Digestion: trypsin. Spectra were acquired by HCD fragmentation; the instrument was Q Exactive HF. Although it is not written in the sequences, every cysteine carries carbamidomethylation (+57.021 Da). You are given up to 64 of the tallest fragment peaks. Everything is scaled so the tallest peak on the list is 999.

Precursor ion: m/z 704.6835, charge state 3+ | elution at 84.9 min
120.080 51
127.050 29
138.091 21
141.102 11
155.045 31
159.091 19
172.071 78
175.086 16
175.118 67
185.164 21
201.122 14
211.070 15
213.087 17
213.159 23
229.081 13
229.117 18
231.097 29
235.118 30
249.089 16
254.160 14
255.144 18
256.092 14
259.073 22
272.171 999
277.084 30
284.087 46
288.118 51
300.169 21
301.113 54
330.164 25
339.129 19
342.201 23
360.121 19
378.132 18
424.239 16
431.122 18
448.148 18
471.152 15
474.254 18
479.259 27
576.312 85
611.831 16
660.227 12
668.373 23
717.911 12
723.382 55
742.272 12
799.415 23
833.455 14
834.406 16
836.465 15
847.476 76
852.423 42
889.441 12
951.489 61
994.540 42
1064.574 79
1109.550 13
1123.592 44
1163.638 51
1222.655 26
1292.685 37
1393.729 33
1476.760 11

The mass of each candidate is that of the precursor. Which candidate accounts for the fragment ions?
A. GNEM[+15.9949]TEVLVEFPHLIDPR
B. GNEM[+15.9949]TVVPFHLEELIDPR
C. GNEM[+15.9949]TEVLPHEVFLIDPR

A: GNEM[+15.9949]TEVLVEFPHLIDPR. Matches (b and y ions) = 13 for A, 5 for B and 9 for C.

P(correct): 0.99
Peak annotations: 120.080 imm F, 155.045 b2-NH3, 172.071 b2, 175.118 y1, 185.164 int(VL-CO), 201.122 int(EV-CO), 213.087 int(DP), 213.159 int(VL), 229.117 int(EV), 231.097 int(TE), 235.118 int(PH), 249.089 int(M[+15.9949]T), 254.160 y2-H2O, 255.144 y2-NH3, 259.073 int(EM[+15.9949]-H2O), 272.171 y2, 277.084 int(EM[+15.9949]), 284.087 b3-NH3, 301.113 b3, 330.164 int(TEV), 342.201 int(EVL), 360.121 int(EM[+15.9949]T-H2O), 378.132 int(EM[+15.9949]T), 424.239 y7++, 431.122 b4-NH3, 448.148 b4, 479.259 int(HLID), 576.312 int(PHLID), 611.831 y10++, 660.227 b6-H2O, 668.373 y11++, 717.911 y12++, 847.476 y7, 994.540 y8, 1123.592 y9, 1222.655 y10